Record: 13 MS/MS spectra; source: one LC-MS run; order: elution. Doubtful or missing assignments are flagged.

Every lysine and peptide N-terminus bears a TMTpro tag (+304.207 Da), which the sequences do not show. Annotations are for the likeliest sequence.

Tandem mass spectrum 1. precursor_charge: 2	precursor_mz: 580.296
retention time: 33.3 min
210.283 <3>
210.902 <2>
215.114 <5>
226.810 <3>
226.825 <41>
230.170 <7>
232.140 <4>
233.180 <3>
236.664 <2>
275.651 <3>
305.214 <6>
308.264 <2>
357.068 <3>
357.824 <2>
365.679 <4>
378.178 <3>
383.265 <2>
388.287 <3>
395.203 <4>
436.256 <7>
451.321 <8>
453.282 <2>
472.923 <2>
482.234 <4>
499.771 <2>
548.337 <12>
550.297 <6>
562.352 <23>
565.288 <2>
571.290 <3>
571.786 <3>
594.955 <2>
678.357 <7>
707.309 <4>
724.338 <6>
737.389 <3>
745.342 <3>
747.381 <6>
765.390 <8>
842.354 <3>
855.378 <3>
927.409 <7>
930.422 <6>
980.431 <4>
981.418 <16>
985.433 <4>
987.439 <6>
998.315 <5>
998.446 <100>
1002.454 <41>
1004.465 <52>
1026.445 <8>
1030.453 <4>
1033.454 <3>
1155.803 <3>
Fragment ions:
- 232.14: y2 +GR
- 395.20: y3 +Y
- 482.23: y4 +S
- 724.34: y6 +NQ
- 436.26: b1 +M
- 550.30: b2 +N
- 678.36: b3 +Q
- 765.39: b4 +S
- 215.11: y2-NH3
- 378.18: y3-NH3
- 707.31: y6-NH3
- 747.38: b4-H2O
- 737.39: a4
- 571.29: p-H2O++
- 571.79: p-NH3++
- 305.21: tag ion
Proposed peptides:
- MNQSYGR - 0.90
Chemical formula: C42[13C]7H79N13[15N]2O15S

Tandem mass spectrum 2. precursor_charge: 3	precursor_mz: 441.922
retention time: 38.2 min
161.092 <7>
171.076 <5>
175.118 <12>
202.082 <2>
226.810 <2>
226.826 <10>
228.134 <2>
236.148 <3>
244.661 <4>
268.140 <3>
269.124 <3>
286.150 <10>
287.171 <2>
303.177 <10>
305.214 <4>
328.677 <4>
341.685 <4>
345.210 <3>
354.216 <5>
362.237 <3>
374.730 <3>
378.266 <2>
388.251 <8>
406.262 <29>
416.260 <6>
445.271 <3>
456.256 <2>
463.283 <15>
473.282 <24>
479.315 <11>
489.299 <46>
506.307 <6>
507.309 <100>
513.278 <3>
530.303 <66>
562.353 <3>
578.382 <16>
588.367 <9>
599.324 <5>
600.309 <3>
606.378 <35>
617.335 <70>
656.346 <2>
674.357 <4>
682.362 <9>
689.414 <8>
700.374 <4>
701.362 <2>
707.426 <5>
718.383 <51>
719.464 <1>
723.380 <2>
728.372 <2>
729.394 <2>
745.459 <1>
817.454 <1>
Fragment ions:
- 175.12: y1 +R
- 303.18: y2 +Q
- 416.26: y3 +L
- 473.28: y4 +G
- 530.30: y5 +G
- 617.34: y6 +S
- 718.38: y7 +T
- 817.45: y8 +V
- 406.26: b1 +T
- 507.31: b2 +T
- 606.38: b3 +V
- 707.43: b4 +T
- 286.15: y2-NH3
- 456.26: y4-NH3
- 513.28: y5-NH3
- 599.32: y6-H2O
- 600.31: y6-NH3
- 700.37: y7-H2O
- 701.36: y7-NH3
- 489.30: b2-H2O
- 588.37: b3-H2O
- 689.41: b4-H2O
- 378.27: a1
- 479.32: a2
- 578.38: a3
- 202.08: int SGG
- 228.13: int GGL
- 305.21: tag ion
Proposed peptides:
- TTVTSGGLQR - 0.99
Chemical formula: C49[13C]7H99N15[15N]2O19

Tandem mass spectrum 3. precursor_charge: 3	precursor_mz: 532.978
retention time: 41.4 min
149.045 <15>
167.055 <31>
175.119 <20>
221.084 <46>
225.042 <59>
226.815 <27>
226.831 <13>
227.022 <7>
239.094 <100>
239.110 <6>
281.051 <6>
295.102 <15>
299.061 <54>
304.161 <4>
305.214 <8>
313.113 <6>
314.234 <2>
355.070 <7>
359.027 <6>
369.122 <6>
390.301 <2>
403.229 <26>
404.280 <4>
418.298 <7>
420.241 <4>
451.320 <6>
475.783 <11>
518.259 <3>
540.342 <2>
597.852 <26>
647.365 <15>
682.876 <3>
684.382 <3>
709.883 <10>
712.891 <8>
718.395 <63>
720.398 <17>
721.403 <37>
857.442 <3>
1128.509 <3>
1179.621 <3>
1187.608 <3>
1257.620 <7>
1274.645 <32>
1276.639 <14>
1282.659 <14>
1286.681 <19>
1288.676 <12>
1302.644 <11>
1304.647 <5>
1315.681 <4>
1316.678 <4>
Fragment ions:
- 175.12: y1 +R
- 304.16: y2 +E
- 403.23: y3 +V
- 518.26: y4 +D
- 475.78: y5++ +K
- 1179.62: y7 +ND
- 418.30: b1 +I
- 647.37: b3 +ND
- 540.34: b4++ +K
- 597.85: b5++ +D
- 390.30: a1
- 305.21: tag ion
Proposed peptides:
- INDKDVER - 0.90
Chemical formula: C56[13C]14H119N15[15N]4O22

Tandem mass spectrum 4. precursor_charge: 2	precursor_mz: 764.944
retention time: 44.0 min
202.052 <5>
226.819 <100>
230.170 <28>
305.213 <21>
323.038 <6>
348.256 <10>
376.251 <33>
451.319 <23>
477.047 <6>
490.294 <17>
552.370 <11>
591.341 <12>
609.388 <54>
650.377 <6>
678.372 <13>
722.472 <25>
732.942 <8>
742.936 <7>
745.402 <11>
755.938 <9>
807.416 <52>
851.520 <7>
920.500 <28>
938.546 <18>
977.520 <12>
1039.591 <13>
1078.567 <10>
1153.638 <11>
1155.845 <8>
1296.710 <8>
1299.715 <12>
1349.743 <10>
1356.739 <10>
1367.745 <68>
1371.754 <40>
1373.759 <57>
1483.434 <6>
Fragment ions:
- 451.32: y1 +K
- 552.37: y2 +T
- 609.39: y3 +G
- 722.47: y4 +I
- 851.52: y5 +E
- 938.55: y6 +S
- 1039.59: y7 +T
- 1153.64: y8 +N
- 376.25: b1 +A
- 490.29: b2 +N
- 591.34: b3 +T
- 678.37: b4 +S
- 807.42: b5 +E
- 920.50: b6 +I
- 977.52: b7 +G
- 1078.57: b8 +T
- 348.26: a1
- 650.38: a4
- 755.94: p-H2O++
- 305.21: tag ion
Proposed peptides:
- ANTSEIGTK - 0.99
Chemical formula: C53[13C]14H115N13[15N]4O22

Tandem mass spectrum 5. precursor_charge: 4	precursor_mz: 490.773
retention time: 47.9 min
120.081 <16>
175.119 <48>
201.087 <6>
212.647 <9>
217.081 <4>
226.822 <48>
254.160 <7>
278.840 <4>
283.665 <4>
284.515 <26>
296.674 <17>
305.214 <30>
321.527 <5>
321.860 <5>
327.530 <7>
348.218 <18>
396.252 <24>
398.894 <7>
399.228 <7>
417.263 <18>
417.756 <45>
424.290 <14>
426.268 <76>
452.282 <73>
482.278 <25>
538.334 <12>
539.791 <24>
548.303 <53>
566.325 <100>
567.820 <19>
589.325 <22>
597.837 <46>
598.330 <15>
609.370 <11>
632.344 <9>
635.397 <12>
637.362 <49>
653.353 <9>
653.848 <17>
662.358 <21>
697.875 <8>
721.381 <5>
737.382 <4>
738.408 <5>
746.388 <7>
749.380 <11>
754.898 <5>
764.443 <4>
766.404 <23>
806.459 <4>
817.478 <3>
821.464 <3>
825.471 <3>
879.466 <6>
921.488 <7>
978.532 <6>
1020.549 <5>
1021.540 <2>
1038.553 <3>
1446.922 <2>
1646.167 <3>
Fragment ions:
- 175.12: y1 +R
- 426.27: y7++
- 284.52: y7+++
- 327.53: y8+++ +E
- 548.30: y9++ +D
- 597.84: y10++ +V
- 398.89: y10+++
- 662.36: y11++ +E
- 697.88: y12++ +A
- 754.90: y13++ +N
- 452.28: b1 +F
- 566.33: b2 +N
- 637.36: b3 +A
- 766.40: b4 +E
- 417.76: y7-NH3++
- 482.28: y8-NH3++
- 539.79: y9-NH3++
- 589.33: y10-NH3++
- 653.35: y11-H2O++
- 653.85: y11-NH3++
- 746.39: y13-NH3++
- 749.38: b4-NH3
- 424.29: a1
- 538.33: a2
- 609.37: a3
- 738.41: a4
- 201.09: int AE
- 254.16: int PR
- 120.08: Imm-F
- 305.21: tag ion
- 399.23: y10+++ iso1
Proposed peptides:
- FNAEVDEPRPGLRR - 0.99
Chemical formula: C79[13C]7H139N25[15N]2O25

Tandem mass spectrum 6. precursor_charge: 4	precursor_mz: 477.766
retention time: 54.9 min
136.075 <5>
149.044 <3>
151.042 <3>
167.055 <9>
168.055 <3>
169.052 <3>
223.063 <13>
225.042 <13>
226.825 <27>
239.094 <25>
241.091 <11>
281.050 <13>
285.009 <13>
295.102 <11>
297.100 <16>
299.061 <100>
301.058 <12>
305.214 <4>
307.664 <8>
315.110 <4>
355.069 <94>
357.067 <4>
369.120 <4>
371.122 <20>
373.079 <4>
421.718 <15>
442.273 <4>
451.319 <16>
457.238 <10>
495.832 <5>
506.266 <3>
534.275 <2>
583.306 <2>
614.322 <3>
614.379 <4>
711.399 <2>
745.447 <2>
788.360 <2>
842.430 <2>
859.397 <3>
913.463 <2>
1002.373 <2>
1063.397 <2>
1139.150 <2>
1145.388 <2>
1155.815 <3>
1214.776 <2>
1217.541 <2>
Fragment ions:
- 451.32: y1 +K
- 614.38: y2 +Y
- 614.32: b3 +GHD
- 307.66: b3++
- 842.43: b5 +ID
- 421.72: b5++
- 913.46: b6 +A
- 457.24: b6++
- 534.28: b8++ +PG
- 711.40: y3-NH3
- 136.08: Imm-Y
- 305.21: tag ion
Proposed peptides:
- GHDIDAPGLNYK - 0.90
Chemical formula: C73[13C]14H136N18[15N]4O25

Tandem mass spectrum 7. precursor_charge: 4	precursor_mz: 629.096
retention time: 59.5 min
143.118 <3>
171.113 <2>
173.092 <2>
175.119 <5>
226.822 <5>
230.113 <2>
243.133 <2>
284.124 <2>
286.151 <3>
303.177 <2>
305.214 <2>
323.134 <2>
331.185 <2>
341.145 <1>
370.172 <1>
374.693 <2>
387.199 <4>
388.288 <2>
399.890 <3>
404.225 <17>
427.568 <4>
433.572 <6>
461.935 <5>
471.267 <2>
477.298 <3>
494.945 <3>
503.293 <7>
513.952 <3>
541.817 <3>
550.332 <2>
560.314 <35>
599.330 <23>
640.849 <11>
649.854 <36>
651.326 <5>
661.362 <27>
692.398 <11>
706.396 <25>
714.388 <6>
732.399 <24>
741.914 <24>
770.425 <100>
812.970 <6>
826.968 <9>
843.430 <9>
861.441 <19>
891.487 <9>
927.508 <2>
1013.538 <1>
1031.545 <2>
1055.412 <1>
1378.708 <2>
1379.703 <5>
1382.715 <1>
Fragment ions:
- 175.12: y1 +R
- 303.18: y2 +Q
- 404.23: y3 +T
- 503.29: y4 +V
- 560.31: y5 +G
- 661.36: y6 +T
- 331.19: y6++
- 732.40: y7 +A
- 861.44: y8 +E
- 1031.55: y10 +GI
- 477.30: b5++
- 541.82: b6++ +E
- 599.33: b7++ +D
- 399.89: b7+++
- 649.85: b8++ +T
- 433.57: b8+++
- 706.40: b9++ +L
- 471.27: b9+++
- 741.91: b10++ +A
- 494.95: b10+++
- 770.43: b11++ +G
- 513.95: b11+++
- 826.97: b12++ +I
- 891.49: b13++ +E
- 286.15: y2-NH3
- 387.20: y3-NH3
- 714.39: y7-H2O
- 843.43: y8-H2O
- 1013.54: y10-H2O
- 640.85: b8-H2O++
- 143.12: int GI-CO
- 171.11: int GI
- 173.09: int AT
- 230.11: int TQ
- 243.13: int IE
- 305.21: tag ion
Proposed peptides:
- IIREHEDTLAGIEATGVTQR - 0.99
Chemical formula: C101[13C]7H182N30[15N]2O36

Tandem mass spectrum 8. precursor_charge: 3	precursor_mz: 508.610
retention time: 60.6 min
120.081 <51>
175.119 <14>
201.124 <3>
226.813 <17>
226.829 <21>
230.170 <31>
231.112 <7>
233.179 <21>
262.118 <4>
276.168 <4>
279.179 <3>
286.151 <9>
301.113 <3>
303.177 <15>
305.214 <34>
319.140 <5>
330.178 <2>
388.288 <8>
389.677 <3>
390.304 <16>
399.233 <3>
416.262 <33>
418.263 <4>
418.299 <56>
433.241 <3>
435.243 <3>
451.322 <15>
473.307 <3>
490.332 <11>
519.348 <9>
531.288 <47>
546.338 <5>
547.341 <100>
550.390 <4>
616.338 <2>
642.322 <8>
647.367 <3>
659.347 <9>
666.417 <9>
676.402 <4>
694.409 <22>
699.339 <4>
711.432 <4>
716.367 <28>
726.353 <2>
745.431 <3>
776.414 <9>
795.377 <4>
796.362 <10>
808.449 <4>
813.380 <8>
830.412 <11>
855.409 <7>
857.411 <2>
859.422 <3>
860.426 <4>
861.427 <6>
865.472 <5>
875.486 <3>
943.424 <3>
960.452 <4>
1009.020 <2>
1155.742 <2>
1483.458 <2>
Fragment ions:
- 175.12: y1 +R
- 303.18: y2 +Q
- 416.26: y3 +L
- 531.29: y4 +D
- 659.35: y5 +Q
- 330.18: y5++
- 716.37: y6 +G
- 830.41: y7 +N
- 418.30: b1 +L
- 547.34: b2 +E
- 694.41: b3 +F
- 808.45: b4 +N
- 865.47: b5 +G
- 286.15: y2-NH3
- 399.23: y3-NH3
- 642.32: y5-NH3
- 699.34: y6-NH3
- 813.38: y7-NH3
- 960.45: y8-NH3
- 676.40: b3-H2O
- 390.30: a1
- 519.35: a2
- 666.42: a3
- 262.12: int FN
- 301.11: int GQD
- 319.14: int FNG
- 120.08: Imm-F
- 305.21: tag ion
Proposed peptides:
- LEFNGQDLQR - 0.99
Chemical formula: C60[13C]7H107N17[15N]2O21

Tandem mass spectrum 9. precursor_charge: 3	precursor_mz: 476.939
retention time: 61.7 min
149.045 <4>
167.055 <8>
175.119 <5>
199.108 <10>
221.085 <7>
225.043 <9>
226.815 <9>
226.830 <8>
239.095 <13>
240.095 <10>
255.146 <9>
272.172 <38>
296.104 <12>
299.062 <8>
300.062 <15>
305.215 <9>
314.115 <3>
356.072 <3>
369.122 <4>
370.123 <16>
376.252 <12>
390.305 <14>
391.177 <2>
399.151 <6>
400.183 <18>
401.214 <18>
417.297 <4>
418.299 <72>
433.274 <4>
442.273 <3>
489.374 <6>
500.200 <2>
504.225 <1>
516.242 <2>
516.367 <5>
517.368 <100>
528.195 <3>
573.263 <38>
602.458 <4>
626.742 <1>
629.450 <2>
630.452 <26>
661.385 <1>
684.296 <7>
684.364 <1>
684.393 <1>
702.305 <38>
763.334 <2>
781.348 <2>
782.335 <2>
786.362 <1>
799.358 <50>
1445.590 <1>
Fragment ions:
- 175.12: y1 +R
- 272.17: y2 +P
- 401.21: y3 +E
- 516.24: y4 +D
- 573.26: y5 +G
- 702.31: y6 +E
- 799.36: y7 +P
- 400.18: y7++
- 418.30: b1 +I
- 517.37: b2 +V
- 630.45: b3 +L
- 255.15: y2-NH3
- 684.30: y6-H2O
- 781.35: y7-H2O
- 782.34: y7-NH3
- 391.18: y7-H2O++
- 390.31: a1
- 489.37: a2
- 602.46: a3
- 399.15: int PEGD
- 528.20: int PEGDE
- 305.22: tag ion
Proposed peptides:
- IVLPEGDEPR - 0.99
Chemical formula: C57[13C]7H106N14[15N]2O20

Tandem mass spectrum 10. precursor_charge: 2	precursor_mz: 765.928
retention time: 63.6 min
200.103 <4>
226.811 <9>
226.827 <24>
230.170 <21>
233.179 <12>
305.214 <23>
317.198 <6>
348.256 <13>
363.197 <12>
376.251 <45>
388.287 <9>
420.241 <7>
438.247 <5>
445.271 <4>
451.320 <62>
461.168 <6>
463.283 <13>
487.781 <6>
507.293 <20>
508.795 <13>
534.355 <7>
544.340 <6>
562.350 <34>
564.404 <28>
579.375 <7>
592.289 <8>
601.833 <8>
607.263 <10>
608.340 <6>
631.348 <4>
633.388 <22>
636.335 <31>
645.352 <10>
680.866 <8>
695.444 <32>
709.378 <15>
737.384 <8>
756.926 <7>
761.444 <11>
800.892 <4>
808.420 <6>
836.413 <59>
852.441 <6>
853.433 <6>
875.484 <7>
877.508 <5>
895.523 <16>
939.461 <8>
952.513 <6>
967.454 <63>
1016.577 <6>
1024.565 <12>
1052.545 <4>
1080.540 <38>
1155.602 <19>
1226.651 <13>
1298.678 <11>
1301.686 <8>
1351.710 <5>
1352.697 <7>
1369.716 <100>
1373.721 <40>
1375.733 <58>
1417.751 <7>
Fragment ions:
- 451.32: y1 +K
- 564.40: y2 +I
- 695.44: y3 +M
- 895.52: y5 +EA
- 1024.57: y6 +E
- 1155.60: y7 +M
- 376.25: b1 +A
- 507.29: b2 +M
- 636.34: b3 +E
- 836.41: b5 +EA
- 967.45: b6 +M
- 1080.54: b7 +I
- 877.51: y5-H2O
- 348.26: a1
- 608.34: a3
- 808.42: a5
- 939.46: a6
- 1052.55: a7
- 756.93: p-H2O++
- 461.17: int MEEA
- 305.21: tag ion
Proposed peptides:
- AMEEAMIK - 0.99
Chemical formula: C54[13C]14H117N11[15N]4O19S2

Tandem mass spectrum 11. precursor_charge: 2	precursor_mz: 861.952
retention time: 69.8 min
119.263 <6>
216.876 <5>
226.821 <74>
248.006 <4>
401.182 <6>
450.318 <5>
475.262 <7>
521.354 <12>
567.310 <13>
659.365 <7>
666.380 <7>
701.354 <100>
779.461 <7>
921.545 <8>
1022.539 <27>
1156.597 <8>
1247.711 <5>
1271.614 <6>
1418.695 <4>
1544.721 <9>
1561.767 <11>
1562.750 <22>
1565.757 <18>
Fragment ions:
- 475.26: y4
- 701.35: y6 +PE
- 1156.60: y10
- 1271.61: y11 +D
- 567.31: b2 +FD
- 666.38: b3 +V
- 779.46: b4 +L
- 1022.54: b6 +QD
Proposed peptides:
- FDVLQDPEVNSR - 0.99
Chemical formula: C69[13C]7H120N18[15N]2O25

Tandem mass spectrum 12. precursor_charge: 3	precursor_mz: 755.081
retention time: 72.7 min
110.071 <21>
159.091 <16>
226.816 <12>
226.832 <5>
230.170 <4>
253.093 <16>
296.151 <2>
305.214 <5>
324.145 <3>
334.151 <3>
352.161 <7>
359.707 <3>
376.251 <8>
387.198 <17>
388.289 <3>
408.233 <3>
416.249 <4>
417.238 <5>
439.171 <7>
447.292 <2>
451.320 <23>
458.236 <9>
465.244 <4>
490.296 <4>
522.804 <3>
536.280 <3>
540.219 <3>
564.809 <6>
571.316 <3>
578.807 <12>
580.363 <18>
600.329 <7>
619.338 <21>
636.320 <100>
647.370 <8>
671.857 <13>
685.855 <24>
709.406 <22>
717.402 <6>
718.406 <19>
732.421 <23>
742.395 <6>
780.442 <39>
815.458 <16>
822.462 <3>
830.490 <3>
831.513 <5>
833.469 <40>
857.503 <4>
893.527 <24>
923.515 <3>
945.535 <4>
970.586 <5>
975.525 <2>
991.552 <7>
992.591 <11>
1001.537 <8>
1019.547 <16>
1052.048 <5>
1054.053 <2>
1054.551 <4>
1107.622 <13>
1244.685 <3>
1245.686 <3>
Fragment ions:
- 451.32: y1 +K
- 580.36: y2 +E
- 709.41: y3 +E
- 780.44: y4 +A
- 893.53: y5 +L
- 992.59: y6 +V
- 1107.62: y7 +D
- 1244.69: y8 +H
- 376.25: b1 +A
- 490.30: b2 +N
- 619.34: b3 +E
- 732.42: b4 +L
- 833.47: b5 +T
- 1019.55: b6 +W
- 578.81: b7++ +H
- 636.32: b8++ +D
- 685.86: b9++ +V
- 742.40: b10++ +L
- 815.46: b5-H2O
- 1001.54: b6-H2O
- 991.55: a6
- 253.09: int HD
- 296.15: int WH-CO
- 324.15: int WH
- 352.16: int HDV
- 439.17: int WHD
- 465.24: int HDVL
- 540.22: int TWHD
- 110.07: Imm-H
- 159.09: Imm-W
- 305.21: tag ion
- 1245.69: y8 iso1
Proposed peptides:
- ANELTWHDVLAEEK - 0.99
Chemical formula: C89[13C]14H161N21[15N]4O31

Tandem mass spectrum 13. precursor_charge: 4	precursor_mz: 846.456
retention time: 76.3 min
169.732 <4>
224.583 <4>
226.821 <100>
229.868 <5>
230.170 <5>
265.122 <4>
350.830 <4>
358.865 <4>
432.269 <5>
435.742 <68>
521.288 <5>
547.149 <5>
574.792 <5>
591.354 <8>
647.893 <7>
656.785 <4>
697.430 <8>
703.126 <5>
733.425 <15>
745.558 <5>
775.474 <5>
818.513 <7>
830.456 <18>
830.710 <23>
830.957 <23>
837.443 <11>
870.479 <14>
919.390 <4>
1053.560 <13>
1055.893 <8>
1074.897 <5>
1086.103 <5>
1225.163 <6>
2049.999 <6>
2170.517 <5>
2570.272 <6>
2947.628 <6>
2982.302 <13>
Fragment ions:
- 870.48: y7
- 435.74: y7++
- 521.29: b2 +TD
- 591.35: b5++ +LDK
- 647.89: b6++ +L
- 697.43: b7++ +V
- 830.46: p-CH4SO++++
- 830.71: p-CH4SO++++ iso1
- 830.96: p-CH4SO++++ iso2
Proposed peptides:
- TDLDKLVIEM[Oxidation]ETNGTIDPEEAIRR - 0.60

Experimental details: Protease for the digest: trypsin. The instrument in this experiment was Orbitrap Fusion Lumos.